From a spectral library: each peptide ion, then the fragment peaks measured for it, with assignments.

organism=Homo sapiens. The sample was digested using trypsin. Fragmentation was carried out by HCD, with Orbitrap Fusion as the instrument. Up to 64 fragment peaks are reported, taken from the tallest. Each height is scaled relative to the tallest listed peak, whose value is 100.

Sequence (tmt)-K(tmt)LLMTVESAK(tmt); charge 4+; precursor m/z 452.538
120.080	17	?
136.075	17	?
159.076	7	internal SA
171.075	4	?
171.091	5	?
173.129	4	?
173.148	4	?
175.119	7	?
188.160	4	?
199.069	4	?
224.103	4	?
224.160	4	y2++
226.279	13	?
230.170	44	whole tag
248.180	14	?
280.219	5	?
294.219	5	b1++
315.257	4	?
336.762	11	?
342.188	4	?
343.253	9	?
350.259	4	?
350.758	33	b2++
358.227	4	?
359.243	5	?
367.227	5	?
376.274	100	y1
391.221	7	?
393.237	4	?
393.304	17	?
406.802	5	?
407.301	83	b3++
407.366	5	?
416.260	8	?
429.266	4	?
433.294	4	?
437.781	9	?
442.282	4	?
447.312	35	y2
456.335	4	?
458.821	18	?
463.304	5	?
472.319	11	?
472.820	85	b4++
487.312	5	?
489.357	5	?
501.334	28	?
508.846	4	?
509.348	40	?
513.834	5	?
514.340	41	b5-H2O++
522.843	4	?
523.344	86	b5++
534.344	48	y3
558.883	12	?
563.317	4	?
563.872	6	b6-H2O++
572.876	14	b6++
579.296	7	?
627.367	5	?
637.395	8	b7++
645.377	17	y4-H2O
663.391	18	y4
686.404	4	?
Chance of being right: 99%